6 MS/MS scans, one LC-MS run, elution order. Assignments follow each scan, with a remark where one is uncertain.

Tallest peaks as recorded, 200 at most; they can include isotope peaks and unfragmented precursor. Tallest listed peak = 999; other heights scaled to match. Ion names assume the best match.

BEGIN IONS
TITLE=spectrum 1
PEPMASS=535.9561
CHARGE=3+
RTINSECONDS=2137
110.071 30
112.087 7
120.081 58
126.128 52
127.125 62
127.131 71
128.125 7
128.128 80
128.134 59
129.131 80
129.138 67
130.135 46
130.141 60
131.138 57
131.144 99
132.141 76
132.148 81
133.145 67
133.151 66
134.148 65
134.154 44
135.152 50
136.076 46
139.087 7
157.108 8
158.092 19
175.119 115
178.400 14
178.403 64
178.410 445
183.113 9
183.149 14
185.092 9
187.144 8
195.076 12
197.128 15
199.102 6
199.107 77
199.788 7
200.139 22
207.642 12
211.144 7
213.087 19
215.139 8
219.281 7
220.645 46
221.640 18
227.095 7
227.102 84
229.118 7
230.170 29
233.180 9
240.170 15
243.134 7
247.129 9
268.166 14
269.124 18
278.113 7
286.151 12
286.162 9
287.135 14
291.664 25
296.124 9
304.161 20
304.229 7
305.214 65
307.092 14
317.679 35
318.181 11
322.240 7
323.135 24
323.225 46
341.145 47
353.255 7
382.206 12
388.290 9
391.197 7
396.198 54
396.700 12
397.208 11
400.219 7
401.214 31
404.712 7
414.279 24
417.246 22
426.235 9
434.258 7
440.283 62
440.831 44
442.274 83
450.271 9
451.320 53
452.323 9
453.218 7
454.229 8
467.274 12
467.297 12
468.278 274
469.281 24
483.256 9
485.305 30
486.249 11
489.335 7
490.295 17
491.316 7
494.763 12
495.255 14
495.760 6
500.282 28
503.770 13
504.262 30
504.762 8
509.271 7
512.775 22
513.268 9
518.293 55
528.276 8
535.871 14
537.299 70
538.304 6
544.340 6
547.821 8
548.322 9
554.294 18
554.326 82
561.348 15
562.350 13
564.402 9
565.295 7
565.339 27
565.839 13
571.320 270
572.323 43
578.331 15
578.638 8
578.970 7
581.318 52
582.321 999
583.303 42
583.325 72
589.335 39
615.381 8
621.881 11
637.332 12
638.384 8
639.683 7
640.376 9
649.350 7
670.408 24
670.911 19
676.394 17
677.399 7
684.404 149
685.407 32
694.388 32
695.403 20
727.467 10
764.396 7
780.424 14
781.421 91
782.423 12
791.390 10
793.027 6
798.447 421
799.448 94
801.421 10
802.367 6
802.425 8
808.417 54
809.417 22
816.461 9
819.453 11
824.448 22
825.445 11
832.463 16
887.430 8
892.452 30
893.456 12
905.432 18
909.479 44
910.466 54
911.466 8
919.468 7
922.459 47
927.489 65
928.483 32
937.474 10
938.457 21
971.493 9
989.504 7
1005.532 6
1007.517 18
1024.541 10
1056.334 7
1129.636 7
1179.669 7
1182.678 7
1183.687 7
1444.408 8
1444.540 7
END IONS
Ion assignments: no ion series assigned
Best hit: unassigned

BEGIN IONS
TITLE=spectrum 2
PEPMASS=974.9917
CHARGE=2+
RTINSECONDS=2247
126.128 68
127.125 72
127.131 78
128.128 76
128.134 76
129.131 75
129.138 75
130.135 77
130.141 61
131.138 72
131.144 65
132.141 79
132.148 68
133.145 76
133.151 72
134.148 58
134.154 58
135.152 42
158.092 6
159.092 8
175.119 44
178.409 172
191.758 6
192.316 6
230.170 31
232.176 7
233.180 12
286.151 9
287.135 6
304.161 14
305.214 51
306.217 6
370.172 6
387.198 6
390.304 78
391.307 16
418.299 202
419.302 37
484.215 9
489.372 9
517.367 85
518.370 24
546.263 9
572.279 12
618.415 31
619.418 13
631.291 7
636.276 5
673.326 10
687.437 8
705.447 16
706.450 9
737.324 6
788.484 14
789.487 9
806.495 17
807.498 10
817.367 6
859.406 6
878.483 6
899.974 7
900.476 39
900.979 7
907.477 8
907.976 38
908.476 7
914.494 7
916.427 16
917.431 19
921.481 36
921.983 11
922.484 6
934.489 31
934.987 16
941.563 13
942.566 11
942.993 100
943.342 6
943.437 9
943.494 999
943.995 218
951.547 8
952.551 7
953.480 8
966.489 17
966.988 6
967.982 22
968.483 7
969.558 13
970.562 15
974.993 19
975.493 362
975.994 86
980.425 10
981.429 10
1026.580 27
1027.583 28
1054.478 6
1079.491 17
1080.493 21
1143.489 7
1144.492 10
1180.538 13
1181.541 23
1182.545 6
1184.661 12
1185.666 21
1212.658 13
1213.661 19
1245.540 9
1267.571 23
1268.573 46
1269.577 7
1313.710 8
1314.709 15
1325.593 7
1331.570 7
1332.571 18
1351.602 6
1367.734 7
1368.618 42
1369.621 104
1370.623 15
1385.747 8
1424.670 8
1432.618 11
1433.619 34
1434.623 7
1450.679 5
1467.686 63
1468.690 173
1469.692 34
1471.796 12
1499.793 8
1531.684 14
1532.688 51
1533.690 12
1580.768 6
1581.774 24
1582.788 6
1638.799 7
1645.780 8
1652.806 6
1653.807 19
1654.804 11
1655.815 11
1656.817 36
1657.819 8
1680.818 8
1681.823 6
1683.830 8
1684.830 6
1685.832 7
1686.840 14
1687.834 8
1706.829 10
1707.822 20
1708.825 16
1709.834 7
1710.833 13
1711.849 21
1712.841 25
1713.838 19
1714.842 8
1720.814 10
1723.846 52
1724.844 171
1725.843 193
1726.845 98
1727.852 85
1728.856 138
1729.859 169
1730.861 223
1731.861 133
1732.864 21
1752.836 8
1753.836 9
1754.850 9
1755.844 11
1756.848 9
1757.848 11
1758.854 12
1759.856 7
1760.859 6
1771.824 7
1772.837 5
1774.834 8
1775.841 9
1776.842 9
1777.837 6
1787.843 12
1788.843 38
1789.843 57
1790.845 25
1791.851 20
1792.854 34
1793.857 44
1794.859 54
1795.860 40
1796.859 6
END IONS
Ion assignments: 175.119 y1; 304.161 y2; 636.276 y5; 737.324 y6; 980.425 y8; 1143.489 y9; 1331.570 y11; 1432.618 y12; 1531.684 y13; 418.299 b1; 517.367 b2; 618.415 b3; 705.447 b4; 806.495 b5; 969.558 b6; 1026.580 b7; 1212.658 b8; 1313.710 b9; 158.092 y1-NH3; 286.151 y2-H2O; 287.135 y2-NH3; 387.198 y3-CH4SO; 572.279 y5-CH4SO; 673.326 y6-CH4SO; 859.406 y7-CH4SO; 916.427 y8-CH4SO; 1079.491 y9-CH4SO; 1180.538 y10-CH4SO; 1267.571 y11-CH4SO; 1368.618 y12-CH4SO; 1467.686 y13-CH4SO; 687.437 b4-H2O; 788.484 b5-H2O; 951.547 b6-H2O; 1757.848 b13-NH3; 390.304 a1; 489.372 a2; 941.563 a6; 1184.661 a8; 942.993 precursor-CH4SO 2+; 974.993 precursor 2+; 159.092 imm W; 305.214 intact tag; 126.128 reporter ion; 127.125 reporter ion; 127.131 reporter ion; 128.128 reporter ion; 128.134 reporter ion; 129.131 reporter ion; 129.138 reporter ion; 130.135 reporter ion; 130.141 reporter ion; 131.138 reporter ion; 131.144 reporter ion; 132.141 reporter ion; 132.148 reporter ion; 133.145 reporter ion; 133.151 reporter ion; 134.148 reporter ion; 134.154 reporter ion; 135.152 reporter ion; 306.217 intact tag M+1; 391.307 a1 M+1; 419.302 b1 M+1; 518.370 b2 M+1; 619.418 b3 M+1; 706.450 b4 M+1; 789.487 b5-H2O M+1; 807.498 b5 M+1; 917.431 y8-CH4SO M+1; 942.566 a6 M+1; 952.551 b6-H2O M+1; 970.562 b6 M+1; 981.429 y8 M+1; 1027.583 b7 M+1; 1080.493 y9-CH4SO M+1; 1213.661 b8 M+1; 1758.854 b13-NH3 M+1; 1759.856 b13-NH3 M+2; 1760.859 b13-NH3 M+3
Best hit: (+304.21)-IVTSTYGWTANM(+15.99)ER - 0.90

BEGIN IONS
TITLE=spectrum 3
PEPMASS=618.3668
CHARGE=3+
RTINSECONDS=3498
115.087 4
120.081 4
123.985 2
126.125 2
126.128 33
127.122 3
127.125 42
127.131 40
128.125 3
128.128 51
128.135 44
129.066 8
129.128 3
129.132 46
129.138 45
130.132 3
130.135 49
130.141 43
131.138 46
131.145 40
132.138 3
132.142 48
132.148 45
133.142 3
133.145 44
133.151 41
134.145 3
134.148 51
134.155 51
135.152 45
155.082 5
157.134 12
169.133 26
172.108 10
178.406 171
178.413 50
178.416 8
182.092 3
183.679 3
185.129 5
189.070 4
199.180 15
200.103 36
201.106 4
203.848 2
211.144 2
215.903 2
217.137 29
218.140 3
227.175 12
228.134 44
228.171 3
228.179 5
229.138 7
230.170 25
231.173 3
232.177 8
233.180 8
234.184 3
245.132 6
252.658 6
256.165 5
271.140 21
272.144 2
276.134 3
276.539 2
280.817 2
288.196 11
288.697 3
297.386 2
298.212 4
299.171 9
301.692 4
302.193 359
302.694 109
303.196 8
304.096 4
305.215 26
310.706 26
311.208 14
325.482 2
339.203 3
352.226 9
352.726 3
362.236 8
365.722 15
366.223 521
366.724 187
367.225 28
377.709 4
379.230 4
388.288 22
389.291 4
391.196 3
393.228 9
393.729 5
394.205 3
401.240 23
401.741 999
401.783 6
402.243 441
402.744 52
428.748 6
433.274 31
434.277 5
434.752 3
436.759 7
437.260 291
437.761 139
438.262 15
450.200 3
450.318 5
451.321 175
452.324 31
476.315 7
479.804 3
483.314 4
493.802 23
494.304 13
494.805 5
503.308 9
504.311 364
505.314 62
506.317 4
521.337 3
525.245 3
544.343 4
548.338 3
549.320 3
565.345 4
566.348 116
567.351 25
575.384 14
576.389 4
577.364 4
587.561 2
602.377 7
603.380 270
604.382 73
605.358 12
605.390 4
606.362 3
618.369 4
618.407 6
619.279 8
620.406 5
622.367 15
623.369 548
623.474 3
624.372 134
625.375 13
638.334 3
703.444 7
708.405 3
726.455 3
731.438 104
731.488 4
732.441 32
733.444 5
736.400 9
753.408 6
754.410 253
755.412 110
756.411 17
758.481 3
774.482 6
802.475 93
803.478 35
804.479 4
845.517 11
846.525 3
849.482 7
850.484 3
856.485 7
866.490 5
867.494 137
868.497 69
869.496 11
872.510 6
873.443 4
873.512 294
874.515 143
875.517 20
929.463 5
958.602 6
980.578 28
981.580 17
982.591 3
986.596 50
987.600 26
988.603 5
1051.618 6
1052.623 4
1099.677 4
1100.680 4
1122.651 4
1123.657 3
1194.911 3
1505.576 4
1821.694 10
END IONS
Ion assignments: 451.321 y1; 566.348 y2; 623.369 y3; 754.410 y4; 377.709 y4 2+; 867.494 y5; 980.578 y6; 1051.618 y7; 1122.651 y8; 362.236 b1; 433.274 b2; 504.311 b3; 603.380 b4; 731.438 b5; 802.475 b6; 873.512 b7; 986.596 b8; 1099.677 b9; 548.338 y2-H2O; 549.320 y2-NH3; 605.358 y3-H2O; 736.400 y4-H2O; 849.482 y5-H2O; 856.485 b7-NH3; 476.315 a3; 575.384 a4; 703.444 a5; 774.482 a6; 845.517 a7; 958.602 a8; 618.369 precursor 3+; 157.134 internal-AI-CO; 172.108 internal-QA-CO; 185.129 internal-AI; 189.070 internal-MG; 199.180 internal-IL-CO; 200.103 internal-QA; 217.137 internal-LM-CO; 227.175 internal-IL; 228.134 internal-VQ; 245.132 internal-LM; 256.165 internal-AAI; 271.140 internal-QAA; 298.212 internal-AIL; 299.171 internal-AVQ; 304.096 internal-MGD; 305.215 intact tag; 126.125 reporter ion; 126.128 reporter ion; 127.122 reporter ion; 127.125 reporter ion; 127.131 reporter ion; 128.125 reporter ion; 128.128 reporter ion; 128.135 reporter ion; 129.128 reporter ion; 129.132 reporter ion; 129.138 reporter ion; 130.132 reporter ion; 130.135 reporter ion; 130.141 reporter ion; 131.138 reporter ion; 131.145 reporter ion; 132.138 reporter ion; 132.142 reporter ion; 132.148 reporter ion; 133.142 reporter ion; 133.145 reporter ion; 133.151 reporter ion; 134.145 reporter ion; 134.148 reporter ion; 134.155 reporter ion; 135.152 reporter ion; 201.106 internal-QA M+1; 218.140 internal-LM-CO M+1; 228.179 internal-IL M+1; 229.138 internal-VQ M+1; 272.144 internal-QAA M+1; 434.277 b2 M+1; 452.324 y1 M+1; 505.314 b3 M+1; 506.317 b3 M+2; 567.351 y2 M+1; 576.389 a4 M+1; 604.382 b4 M+1; 605.390 b4 M+2; 606.362 y3-H2O M+1; 624.372 y3 M+1; 625.375 y3 M+2; 732.441 b5 M+1; 733.444 b5 M+2; 755.412 y4 M+1; 756.411 y4 M+2; 803.478 b6 M+1; 804.479 b6 M+2; 846.525 a7 M+1; 850.484 y5-H2O M+1; 868.497 y5 M+1; 869.496 y5 M+2; 874.515 b7 M+1; 875.517 b7 M+2; 981.580 y6 M+1; 982.591 y6 M+2; 987.600 b8 M+1; 988.603 b8 M+2; 1052.623 y7 M+1; 1100.680 b9 M+1; 1123.657 y8 M+1
Best hit: (+304.21)-GAAVQAAILMGDK(+304.21) - 0.99

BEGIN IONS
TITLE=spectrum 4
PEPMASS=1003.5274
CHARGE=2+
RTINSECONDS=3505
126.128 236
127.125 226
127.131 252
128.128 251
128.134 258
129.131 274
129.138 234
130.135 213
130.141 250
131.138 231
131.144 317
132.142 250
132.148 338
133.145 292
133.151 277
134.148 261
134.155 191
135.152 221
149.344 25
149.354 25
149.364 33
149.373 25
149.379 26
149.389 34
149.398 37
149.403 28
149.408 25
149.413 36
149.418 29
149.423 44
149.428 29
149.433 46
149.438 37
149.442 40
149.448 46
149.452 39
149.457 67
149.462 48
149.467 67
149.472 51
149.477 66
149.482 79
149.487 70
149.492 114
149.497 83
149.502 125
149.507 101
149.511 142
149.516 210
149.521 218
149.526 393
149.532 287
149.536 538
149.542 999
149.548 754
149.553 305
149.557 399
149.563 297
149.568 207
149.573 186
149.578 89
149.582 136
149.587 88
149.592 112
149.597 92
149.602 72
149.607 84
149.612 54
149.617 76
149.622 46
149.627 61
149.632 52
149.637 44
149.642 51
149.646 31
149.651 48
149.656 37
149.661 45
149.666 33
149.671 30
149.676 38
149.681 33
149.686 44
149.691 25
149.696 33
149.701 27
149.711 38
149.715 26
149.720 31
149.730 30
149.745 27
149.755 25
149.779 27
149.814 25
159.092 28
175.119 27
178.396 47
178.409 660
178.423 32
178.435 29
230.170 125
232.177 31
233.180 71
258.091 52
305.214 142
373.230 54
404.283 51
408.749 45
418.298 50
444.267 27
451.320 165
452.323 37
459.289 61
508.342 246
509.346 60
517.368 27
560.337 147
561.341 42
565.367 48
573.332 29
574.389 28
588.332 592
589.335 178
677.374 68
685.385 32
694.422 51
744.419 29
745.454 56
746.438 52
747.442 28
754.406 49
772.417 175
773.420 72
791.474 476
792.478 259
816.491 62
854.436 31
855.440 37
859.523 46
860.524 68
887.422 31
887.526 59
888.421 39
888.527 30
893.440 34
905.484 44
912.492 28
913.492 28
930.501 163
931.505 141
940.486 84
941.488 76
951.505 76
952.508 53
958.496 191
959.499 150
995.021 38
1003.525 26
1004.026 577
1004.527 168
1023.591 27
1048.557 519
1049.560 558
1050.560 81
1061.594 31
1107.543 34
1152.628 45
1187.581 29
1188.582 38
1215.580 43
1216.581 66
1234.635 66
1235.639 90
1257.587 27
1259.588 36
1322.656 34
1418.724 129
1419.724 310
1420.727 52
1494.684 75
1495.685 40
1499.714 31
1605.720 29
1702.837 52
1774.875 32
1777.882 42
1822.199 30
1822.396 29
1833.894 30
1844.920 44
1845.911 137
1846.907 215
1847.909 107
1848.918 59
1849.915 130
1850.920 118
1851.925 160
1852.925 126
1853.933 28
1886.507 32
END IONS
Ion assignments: 451.320 y1; 508.342 y2; 694.422 y3; 791.474 y4; 951.505 y5; 1048.557 y6; 1234.635 y7; 1418.724 y9; 459.289 b2; 588.332 b3; 685.385 b4; 772.417 b5; 958.496 b6; 1215.580 b8; 754.406 b5-H2O; 940.486 b6-H2O; 560.337 a3; 744.419 a5; 930.501 a6; 1187.581 a8; 995.021 precursor-NH3 2+; 1003.525 precursor 2+; 159.092 imm W; 305.214 intact tag; 126.128 reporter ion; 127.125 reporter ion; 127.131 reporter ion; 128.128 reporter ion; 128.134 reporter ion; 129.131 reporter ion; 129.138 reporter ion; 130.135 reporter ion; 130.141 reporter ion; 131.138 reporter ion; 131.144 reporter ion; 132.142 reporter ion; 132.148 reporter ion; 133.145 reporter ion; 133.151 reporter ion; 134.148 reporter ion; 134.155 reporter ion; 135.152 reporter ion; 452.323 y1 M+1; 509.346 y2 M+1; 561.341 a3 M+1; 589.335 b3 M+1; 773.420 b5 M+1; 792.478 y4 M+1; 931.505 a6 M+1; 941.488 b6-H2O M+1; 952.508 y5 M+1; 959.499 b6 M+1; 1049.560 y6 M+1; 1050.560 y6 M+2; 1188.582 a8 M+1; 1235.639 y7 M+1
Best hit: (+304.21)-PGEPSWPC(+57.02)PWGK(+304.21) - 0.99

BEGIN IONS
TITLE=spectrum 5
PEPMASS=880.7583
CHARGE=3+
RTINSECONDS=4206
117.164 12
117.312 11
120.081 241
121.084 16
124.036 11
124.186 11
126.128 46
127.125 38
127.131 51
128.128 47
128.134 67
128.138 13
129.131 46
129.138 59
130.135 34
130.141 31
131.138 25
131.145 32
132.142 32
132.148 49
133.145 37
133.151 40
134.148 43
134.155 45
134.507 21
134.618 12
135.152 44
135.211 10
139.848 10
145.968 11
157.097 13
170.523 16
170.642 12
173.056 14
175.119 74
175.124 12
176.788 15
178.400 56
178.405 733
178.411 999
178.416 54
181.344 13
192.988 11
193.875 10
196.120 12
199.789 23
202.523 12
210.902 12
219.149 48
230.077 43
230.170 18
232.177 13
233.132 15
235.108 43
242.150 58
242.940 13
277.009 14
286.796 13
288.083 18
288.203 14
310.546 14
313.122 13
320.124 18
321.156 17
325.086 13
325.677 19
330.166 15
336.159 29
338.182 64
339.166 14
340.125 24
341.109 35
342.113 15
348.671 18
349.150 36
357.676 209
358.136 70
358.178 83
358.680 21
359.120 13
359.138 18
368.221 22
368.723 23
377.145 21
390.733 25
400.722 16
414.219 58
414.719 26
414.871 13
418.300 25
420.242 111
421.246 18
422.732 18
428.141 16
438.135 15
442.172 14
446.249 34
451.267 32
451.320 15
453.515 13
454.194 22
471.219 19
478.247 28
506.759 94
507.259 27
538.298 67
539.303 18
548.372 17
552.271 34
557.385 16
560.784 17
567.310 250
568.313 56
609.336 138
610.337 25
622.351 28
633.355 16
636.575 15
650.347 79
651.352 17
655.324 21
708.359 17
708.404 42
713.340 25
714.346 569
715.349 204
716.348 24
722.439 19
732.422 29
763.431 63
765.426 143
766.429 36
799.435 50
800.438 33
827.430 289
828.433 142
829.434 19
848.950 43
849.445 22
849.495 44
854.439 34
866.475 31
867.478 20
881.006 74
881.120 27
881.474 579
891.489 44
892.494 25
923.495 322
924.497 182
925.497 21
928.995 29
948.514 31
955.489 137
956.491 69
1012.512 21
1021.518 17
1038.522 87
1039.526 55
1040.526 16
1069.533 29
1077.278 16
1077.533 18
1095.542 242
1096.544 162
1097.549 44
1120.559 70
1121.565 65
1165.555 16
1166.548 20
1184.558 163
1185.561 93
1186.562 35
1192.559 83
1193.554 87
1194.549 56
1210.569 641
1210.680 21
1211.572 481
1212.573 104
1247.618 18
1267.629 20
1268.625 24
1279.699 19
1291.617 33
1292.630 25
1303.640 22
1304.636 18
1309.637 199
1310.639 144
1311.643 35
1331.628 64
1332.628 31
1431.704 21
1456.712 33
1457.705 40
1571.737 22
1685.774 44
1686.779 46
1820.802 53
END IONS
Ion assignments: 175.119 y1; 338.182 y2; 451.267 y3; 538.298 y4; 609.336 y5; 708.404 y6; 765.426 y7; 866.475 y8; 923.495 y9; 1038.522 y10; 1095.542 y11; 1210.569 y12; 1309.637 y13; 655.324 y13 2+; 1456.712 y14; 1571.737 y15; 1685.774 y17; 420.242 b1; 567.310 b2; 714.346 b3; 827.430 b4; 955.489 b5; 1012.512 b6; 1069.533 b7; 1184.558 b8; 1331.628 b9; 321.156 y2-NH3; 1077.533 y11-H2O; 1192.559 y12-H2O; 1193.554 y12-NH3; 650.347 b3-CH4SO; 763.431 b4-CH4SO; 891.489 b5-CH4SO; 948.514 b6-CH4SO; 1120.559 b8-CH4SO; 1166.548 b8-H2O; 1267.629 b9-CH4SO; 799.435 a4; 1303.640 a9; 157.097 internal-GV; 173.056 internal-GD; 230.077 internal-GGD; 242.150 internal-IQ; 288.083 internal-N(+0.98)GD; 320.124 internal-GDF; 358.136 internal-QGGD; 377.145 internal-GGDF; 120.081 imm F; 126.128 reporter ion; 127.125 reporter ion; 127.131 reporter ion; 128.128 reporter ion; 128.134 reporter ion; 128.138 reporter ion; 129.131 reporter ion; 129.138 reporter ion; 130.135 reporter ion; 130.141 reporter ion; 131.138 reporter ion; 131.145 reporter ion; 132.142 reporter ion; 132.148 reporter ion; 133.145 reporter ion; 133.151 reporter ion; 134.148 reporter ion; 134.155 reporter ion; 135.152 reporter ion; 121.084 imm F M+1; 421.246 b1 M+1; 539.303 y4 M+1; 568.313 b2 M+1; 610.337 y5 M+1; 651.352 b3-CH4SO M+1; 715.349 b3 M+1; 716.348 b3 M+2; 766.429 y7 M+1; 800.438 a4 M+1; 828.433 b4 M+1; 829.434 b4 M+2; 867.478 y8 M+1; 892.494 b5-CH4SO M+1; 924.497 y9 M+1; 925.497 y9 M+2; 956.491 b5 M+1; 1039.526 y10 M+1; 1040.526 y10 M+2; 1096.544 y11 M+1; 1097.549 y11 M+2; 1121.565 b8-CH4SO M+1; 1185.561 b8 M+1; 1186.562 b8 M+2; 1194.549 y12-NH3 M+1; 1211.572 y12 M+1; 1212.573 y12 M+2; 1268.625 b9-CH4SO M+1; 1304.636 a9 M+1; 1310.639 y13 M+1; 1311.643 y13 M+2; 1332.628 b9 M+1; 1457.705 y14 M+1; 1686.779 y17 M+1
Best hit: (+304.21)-DFM(+15.99)IQGGDFVN(+0.98)GDGTGVASIYR - 0.99

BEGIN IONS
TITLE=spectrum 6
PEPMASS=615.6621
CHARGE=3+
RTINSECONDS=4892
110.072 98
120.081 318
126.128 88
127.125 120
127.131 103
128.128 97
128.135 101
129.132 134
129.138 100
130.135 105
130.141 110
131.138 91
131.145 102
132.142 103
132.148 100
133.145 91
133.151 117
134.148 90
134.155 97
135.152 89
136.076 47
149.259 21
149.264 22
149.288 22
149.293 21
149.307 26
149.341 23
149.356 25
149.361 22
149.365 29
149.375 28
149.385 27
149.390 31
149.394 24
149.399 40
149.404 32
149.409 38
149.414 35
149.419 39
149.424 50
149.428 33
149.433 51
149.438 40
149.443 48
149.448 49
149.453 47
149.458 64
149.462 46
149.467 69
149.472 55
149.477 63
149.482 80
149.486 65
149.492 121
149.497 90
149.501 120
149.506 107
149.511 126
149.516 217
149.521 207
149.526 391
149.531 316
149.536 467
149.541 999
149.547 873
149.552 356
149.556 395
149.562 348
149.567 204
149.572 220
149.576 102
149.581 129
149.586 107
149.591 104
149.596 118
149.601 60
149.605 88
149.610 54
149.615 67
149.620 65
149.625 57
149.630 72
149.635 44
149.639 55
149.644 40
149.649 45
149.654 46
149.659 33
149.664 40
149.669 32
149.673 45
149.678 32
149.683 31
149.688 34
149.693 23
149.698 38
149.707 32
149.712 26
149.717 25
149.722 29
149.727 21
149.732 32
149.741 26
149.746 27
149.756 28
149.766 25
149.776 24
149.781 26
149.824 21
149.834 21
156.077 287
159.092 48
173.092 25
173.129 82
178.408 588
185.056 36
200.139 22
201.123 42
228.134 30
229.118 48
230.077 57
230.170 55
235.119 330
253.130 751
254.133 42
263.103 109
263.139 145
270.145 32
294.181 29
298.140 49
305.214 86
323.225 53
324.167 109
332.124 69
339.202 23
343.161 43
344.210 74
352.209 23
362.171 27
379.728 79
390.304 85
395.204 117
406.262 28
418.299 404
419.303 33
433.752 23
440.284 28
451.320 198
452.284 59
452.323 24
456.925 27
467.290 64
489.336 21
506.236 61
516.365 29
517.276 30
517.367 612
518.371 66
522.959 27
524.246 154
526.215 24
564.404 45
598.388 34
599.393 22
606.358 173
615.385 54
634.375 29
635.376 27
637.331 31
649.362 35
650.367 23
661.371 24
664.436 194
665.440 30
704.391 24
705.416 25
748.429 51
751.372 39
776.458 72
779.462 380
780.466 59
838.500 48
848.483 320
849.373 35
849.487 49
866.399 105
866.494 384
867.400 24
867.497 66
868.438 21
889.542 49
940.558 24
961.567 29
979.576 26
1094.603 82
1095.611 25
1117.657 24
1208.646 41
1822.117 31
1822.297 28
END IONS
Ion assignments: 156.077 y1; 253.130 y2; 324.167 y3; 395.204 y4; 524.246 y5; 637.331 y6; 751.372 y7; 866.399 y8; 418.299 b1; 517.367 b2; 664.436 b3; 779.462 b4; 866.494 b5; 979.576 b6; 1094.603 b7; 1208.646 b8; 235.119 y2-H2O; 506.236 y5-H2O; 849.373 y8-NH3; 848.483 b5-H2O; 961.567 b6-H2O; 390.304 a1; 838.500 a5; 343.161 internal-IDN; 362.171 internal-VFD; 110.072 imm H; 120.081 imm F; 305.214 intact tag; 126.128 reporter ion; 127.125 reporter ion; 127.131 reporter ion; 128.128 reporter ion; 128.135 reporter ion; 129.132 reporter ion; 129.138 reporter ion; 130.135 reporter ion; 130.141 reporter ion; 131.138 reporter ion; 131.145 reporter ion; 132.142 reporter ion; 132.148 reporter ion; 133.145 reporter ion; 133.151 reporter ion; 134.148 reporter ion; 134.155 reporter ion; 135.152 reporter ion; 254.133 y2 M+1; 419.303 b1 M+1; 518.371 b2 M+1; 665.440 b3 M+1; 780.466 b4 M+1; 849.487 b5-H2O M+1; 867.400 y8 M+1; 867.497 b5 M+1; 1095.611 b7 M+1
Best hit: (+304.21)-IVFDSIDNLEAAPH - 0.99

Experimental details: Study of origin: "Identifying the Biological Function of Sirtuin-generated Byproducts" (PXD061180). The origin of the sample is Homo sapiens. Sample conditions: strain: HCT116; material: cell lysate; extract: soluble fraction after 48-58 °C heat gradient; multiplexed treatments: water control, O-acetyl-ADP-ribose, ADP-ribose, nicotinamide, NAD, AMP (1 mM each). Digestion protease: trypsin. Instrument and fragmentation method: Orbitrap Fusion Lumos, HCD.